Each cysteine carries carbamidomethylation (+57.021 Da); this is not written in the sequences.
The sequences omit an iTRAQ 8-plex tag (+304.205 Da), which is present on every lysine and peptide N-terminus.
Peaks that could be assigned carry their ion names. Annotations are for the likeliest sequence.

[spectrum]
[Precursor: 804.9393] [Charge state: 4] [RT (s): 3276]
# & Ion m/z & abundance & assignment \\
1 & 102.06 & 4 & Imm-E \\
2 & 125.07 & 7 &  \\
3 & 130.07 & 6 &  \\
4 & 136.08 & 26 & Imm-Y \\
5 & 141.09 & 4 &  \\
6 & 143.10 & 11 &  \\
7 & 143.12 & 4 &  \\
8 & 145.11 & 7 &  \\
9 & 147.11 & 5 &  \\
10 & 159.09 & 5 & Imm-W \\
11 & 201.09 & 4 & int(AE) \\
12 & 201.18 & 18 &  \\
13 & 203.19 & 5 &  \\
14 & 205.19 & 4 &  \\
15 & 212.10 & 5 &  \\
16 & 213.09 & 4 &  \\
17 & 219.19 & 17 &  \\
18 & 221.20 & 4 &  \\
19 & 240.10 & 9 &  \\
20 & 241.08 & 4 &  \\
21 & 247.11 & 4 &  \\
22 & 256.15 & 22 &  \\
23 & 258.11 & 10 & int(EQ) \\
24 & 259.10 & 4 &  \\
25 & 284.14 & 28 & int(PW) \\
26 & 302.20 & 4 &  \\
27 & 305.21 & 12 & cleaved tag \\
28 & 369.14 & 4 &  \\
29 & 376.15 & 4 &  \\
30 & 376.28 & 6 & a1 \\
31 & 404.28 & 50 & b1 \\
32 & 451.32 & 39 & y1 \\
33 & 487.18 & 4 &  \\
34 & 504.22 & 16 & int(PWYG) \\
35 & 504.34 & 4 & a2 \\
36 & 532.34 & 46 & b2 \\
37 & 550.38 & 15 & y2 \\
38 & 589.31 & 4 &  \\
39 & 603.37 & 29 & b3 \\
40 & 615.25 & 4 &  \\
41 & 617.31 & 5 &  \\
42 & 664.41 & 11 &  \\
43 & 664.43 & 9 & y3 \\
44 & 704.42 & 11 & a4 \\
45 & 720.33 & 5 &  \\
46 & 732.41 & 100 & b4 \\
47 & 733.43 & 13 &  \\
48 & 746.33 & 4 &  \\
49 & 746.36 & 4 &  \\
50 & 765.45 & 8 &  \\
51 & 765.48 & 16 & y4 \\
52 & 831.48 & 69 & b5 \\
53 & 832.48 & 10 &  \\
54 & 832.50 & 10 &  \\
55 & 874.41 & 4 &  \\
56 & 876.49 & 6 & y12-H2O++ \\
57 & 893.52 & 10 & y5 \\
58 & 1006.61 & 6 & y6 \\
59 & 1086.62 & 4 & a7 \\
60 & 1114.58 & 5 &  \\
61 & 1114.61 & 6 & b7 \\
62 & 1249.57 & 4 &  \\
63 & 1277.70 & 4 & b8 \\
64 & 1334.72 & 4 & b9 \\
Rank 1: VQAEVPWYGIEQEYTLLQTNVK
Estimated confidence: 99%
Alternatives: none
Modifications: only the fixed ones
Calculated monoisotopic mass: 3215.7328 Da
Precursor error: -1.5 ppm
Explained intensity: 68%
Measured neutral mass: 3215.728 Da
Order taken from the database: P6-W7, I10-L16

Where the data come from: The sample was taken from Arachis hypogaea. Sample conditions: run type: fraction series; material: shell; extract: high-pH reversed-phase peptide fraction; itraq channels: mixed treatment conditions. Digestion protease: trypsin. Acquisition was done on TripleTOF 5600.